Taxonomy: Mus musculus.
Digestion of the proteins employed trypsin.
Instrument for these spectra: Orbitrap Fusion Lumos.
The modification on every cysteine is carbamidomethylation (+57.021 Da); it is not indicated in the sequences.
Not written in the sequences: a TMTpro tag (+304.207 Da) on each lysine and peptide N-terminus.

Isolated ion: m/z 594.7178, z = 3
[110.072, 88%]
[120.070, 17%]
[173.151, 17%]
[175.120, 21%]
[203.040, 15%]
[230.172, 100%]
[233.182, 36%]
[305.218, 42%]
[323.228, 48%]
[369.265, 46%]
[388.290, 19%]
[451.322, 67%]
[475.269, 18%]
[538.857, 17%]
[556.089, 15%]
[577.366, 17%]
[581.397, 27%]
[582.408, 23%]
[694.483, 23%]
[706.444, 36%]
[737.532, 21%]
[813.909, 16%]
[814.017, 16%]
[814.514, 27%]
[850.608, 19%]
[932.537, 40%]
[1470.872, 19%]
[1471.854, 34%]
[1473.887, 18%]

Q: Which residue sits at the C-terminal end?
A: That is lysine (K).

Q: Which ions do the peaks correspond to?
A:
  305.22 whole tag
  369.27 b1++
  451.32 y1
  538.86 b4++
  706.44 y4
  737.53 b1
  850.61 b2
  932.54 y6

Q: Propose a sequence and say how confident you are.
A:
* KIPEPTGK (98%)

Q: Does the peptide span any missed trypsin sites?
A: Missed sites: 1, after K1.